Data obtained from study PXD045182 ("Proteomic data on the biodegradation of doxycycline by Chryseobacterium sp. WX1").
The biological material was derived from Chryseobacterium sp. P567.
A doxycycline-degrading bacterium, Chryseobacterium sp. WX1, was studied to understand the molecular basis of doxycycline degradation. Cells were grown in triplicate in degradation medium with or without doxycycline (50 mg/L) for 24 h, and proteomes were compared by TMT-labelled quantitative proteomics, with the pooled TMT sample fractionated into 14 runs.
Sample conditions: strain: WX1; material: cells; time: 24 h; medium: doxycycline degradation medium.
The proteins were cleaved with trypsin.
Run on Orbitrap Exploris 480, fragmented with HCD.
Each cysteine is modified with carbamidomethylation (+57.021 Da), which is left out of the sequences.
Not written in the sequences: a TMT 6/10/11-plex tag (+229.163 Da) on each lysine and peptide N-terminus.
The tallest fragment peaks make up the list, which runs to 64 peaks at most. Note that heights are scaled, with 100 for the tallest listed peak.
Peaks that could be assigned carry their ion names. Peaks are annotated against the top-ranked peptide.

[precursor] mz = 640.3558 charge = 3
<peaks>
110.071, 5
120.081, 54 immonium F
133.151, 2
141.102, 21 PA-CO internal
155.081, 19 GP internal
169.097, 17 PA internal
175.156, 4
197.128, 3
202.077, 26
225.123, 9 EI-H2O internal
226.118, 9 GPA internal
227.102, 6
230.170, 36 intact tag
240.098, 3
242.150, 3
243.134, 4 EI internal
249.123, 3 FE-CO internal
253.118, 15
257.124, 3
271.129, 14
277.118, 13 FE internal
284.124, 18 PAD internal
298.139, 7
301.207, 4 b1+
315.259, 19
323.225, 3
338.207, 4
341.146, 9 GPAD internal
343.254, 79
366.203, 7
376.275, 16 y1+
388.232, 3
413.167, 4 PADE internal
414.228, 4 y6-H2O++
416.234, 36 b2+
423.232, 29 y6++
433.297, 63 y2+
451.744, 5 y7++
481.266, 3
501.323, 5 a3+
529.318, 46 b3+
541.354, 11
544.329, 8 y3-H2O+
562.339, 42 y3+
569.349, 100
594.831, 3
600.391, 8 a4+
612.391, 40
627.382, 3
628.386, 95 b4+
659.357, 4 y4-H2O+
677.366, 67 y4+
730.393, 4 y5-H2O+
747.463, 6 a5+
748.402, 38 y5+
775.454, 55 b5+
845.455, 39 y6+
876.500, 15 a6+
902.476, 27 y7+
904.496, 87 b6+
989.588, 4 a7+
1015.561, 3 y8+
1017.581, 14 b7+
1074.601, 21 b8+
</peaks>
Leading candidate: ADIVFEIGPADEGK - about even; ADIVFELGPADEGK - about even
Mass alone cannot separate the I and L versions.
Precursor neutral mass: 1918.046 Da